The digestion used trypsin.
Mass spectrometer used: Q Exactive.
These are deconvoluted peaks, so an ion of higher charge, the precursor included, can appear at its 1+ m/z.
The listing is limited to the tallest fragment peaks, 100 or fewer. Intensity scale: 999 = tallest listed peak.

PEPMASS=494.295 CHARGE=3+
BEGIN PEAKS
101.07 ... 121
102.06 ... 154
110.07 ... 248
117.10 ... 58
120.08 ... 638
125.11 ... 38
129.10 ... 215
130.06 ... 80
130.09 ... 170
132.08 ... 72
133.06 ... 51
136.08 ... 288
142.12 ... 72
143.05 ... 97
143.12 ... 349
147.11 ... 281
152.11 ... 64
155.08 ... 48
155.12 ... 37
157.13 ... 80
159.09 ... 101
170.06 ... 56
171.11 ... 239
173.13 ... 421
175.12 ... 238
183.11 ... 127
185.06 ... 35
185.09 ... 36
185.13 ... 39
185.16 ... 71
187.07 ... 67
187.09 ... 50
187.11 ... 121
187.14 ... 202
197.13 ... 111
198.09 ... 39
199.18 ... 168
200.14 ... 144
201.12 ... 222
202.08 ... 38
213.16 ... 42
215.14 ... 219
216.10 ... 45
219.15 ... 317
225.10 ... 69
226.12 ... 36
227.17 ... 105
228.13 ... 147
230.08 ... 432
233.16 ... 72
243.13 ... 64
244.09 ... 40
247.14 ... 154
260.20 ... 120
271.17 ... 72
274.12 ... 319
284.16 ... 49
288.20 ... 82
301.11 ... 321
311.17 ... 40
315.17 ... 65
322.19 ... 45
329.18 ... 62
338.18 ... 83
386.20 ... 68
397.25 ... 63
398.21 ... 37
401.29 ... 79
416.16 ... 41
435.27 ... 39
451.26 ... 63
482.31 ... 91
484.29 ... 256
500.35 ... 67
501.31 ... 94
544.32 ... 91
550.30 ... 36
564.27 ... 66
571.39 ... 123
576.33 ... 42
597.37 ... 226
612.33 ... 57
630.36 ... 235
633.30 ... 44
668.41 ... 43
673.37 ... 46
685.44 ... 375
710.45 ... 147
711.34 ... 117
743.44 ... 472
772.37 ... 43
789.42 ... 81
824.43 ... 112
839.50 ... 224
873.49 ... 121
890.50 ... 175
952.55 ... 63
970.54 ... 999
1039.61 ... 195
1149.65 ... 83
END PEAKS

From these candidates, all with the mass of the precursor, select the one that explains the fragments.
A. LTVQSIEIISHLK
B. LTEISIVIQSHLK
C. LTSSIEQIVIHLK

The answer is A. The b and y ion matches total 9 for A, 5 for B and 4 for C.

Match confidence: 0.99
Identified fragments: 101.07 [immonium Q] | 102.06 [immonium E] | 110.07 [immonium H] | 129.10 [y(1)-H2O] | 130.09 [y(1)-NH3] | 147.11 [y(1)] | 187.14 [a(2)] | 197.13 [b(2)-H2O] | 215.14 [b(2)] | 260.20 [y(2)] | 397.25 [y(3)] | 484.29 [y(4)] | 597.37 [y(5)] | 710.45 [y(6)] | 839.50 [y(7)] | 1039.61 [y(9)] | 1149.65 [y(10)-H2O]